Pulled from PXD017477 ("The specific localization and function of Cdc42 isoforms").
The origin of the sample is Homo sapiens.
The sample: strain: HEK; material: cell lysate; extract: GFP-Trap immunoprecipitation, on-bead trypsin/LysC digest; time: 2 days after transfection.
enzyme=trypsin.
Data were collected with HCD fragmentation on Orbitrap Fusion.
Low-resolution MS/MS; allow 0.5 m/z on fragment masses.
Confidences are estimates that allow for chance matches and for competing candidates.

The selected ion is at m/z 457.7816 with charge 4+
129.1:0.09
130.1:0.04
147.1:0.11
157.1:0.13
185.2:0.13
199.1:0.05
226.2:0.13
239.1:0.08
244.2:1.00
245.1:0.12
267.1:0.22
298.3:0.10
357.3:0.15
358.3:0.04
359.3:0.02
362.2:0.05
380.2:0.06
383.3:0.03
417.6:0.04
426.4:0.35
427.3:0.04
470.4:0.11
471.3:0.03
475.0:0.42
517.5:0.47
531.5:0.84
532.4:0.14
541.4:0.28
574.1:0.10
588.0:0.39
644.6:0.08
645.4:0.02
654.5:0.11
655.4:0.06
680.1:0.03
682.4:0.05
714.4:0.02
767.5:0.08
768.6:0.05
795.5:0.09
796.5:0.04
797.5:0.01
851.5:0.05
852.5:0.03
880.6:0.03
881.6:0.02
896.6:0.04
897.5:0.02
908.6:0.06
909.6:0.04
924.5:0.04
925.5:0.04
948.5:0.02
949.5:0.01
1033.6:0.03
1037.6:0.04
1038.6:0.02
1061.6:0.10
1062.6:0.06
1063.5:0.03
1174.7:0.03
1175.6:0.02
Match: HEILSRDPLLLAIIPK, almost certain, 99%
Molecular formula: C85H146N22O22; Precursor error: -0.5 ppm; Bond coverage: 11 of 15; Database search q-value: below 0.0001; Protein match: Exportin-5 (XPO5, Q9HAV4); Position in protein: 381-396; Organism: Homo sapiens; Precursor neutral mass: 1827.097 Da
Fragment matches: y1-H2O+ = 129.1, y1+ = 147.1, y2-H2O+ = 226.2, a2+ = 239.1, y2+ = 244.2, b2+ = 267.1, y3+ = 357.3, y3+ M+1 = 358.3, b3-H2O+ = 362.2, b3+ = 380.2, b7++ = 426.4, y4+ = 470.4, y4+ M+1 = 471.3, b8++ = 475.0, b9++ = 531.5, y5+ = 541.4, b10++ = 588.0, b11++ = 644.6, y6+ = 654.5, y6+ M+1 = 655.4, b12++ = 680.1, y7+ = 767.5, y7+ M+1 = 768.6, b7+ = 851.5, b7+ M+1 = 852.5, y8+ = 880.6, y8+ M+1 = 881.6, b8+ = 948.5, b8+ M+1 = 949.5, b9+ = 1061.6, b9+ M+1 = 1062.6, b10+ = 1174.7, b10+ M+1 = 1175.6